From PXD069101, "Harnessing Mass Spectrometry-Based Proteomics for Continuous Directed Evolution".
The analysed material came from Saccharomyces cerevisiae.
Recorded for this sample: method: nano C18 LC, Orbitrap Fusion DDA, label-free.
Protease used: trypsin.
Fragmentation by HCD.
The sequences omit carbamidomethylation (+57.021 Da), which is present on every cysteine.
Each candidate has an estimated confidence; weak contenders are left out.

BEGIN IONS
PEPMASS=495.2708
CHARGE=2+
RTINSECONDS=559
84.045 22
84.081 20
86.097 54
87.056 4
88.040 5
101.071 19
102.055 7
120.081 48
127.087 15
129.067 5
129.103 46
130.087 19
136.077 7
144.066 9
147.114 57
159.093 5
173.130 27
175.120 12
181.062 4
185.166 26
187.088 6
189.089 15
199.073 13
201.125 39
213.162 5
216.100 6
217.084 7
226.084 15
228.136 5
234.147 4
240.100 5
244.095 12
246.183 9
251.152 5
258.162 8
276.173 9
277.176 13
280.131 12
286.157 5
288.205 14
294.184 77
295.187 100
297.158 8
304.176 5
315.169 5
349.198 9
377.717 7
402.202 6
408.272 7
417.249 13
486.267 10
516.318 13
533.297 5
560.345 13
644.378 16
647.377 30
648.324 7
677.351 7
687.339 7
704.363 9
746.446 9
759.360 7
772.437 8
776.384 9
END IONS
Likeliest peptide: ENVSSNIVK
Certainty: 0.99
Other candidates: -
Theoretical neutral mass: 988.5189 Da | Matched intensity: 34% | Cleavages seen: 5 of 8 | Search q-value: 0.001 | Protein's organism: Saccharomyces cerevisiae | Neutral mass: 988.527 Da
Annotated peaks: y1 +K 147.114; y2 +V 246.183; y5 +SNI 560.345; y6 +S 647.377; y7 +V 746.446; b2 +EN 244.095; y1-H2O 129.103; y1-NH3 130.087; b2-H2O 226.084; a1 102.055; a2 216.100; a3 315.169; precursor-H2O++ 486.267; internal SSNI 402.202; Imm-E-H2O 84.045; Imm-K-NH3 84.081; Imm-L/I 86.097; Imm-N 87.056